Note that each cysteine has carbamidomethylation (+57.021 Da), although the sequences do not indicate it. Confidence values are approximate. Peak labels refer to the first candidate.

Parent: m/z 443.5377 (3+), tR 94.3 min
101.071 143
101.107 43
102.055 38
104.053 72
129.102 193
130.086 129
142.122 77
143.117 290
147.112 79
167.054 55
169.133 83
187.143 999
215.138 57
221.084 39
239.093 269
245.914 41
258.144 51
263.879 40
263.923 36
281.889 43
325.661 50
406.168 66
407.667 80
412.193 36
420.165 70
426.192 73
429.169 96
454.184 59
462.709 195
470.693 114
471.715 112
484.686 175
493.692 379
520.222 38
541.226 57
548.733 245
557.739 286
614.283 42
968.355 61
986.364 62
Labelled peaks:
147.112,y(1)
471.715,y(8)^2
557.739,y(10)^2
614.283,y(11)^2
215.138,b(2)
129.102,y(1)-18
130.086,y(1)-17
258.144,y(2)-18
406.168,y(7)-18^2
462.709,y(8)-18^2
520.222,y(9)-18^2
548.733,y(10)-18^2
187.143,a(2)
101.107,K immonium
102.055,E immonium
104.053,M immonium
Peptide matches:
  TIGDLIAEAMEK with a calcium ion in place of two protons (+37.947 Da) (unlocalised): low, 40%
  none of these: low, 60%
Measured neutral mass: 1327.591 Da

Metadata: The sample was obtained from Nitrospira moscoviensis. Sample details: run type: fraction series; strain: M-1; genome: NZ_CP011801.1; material: cells; medium: NOB mineral salts medium with nitrite; setting: membrane bioreactor, steady state; extract: soluble protein fraction, high pH reversed-phase fractionated; fraction: high pH fraction 4. Enzymatic digestion was performed using trypsin. Instrument used: Q Exactive.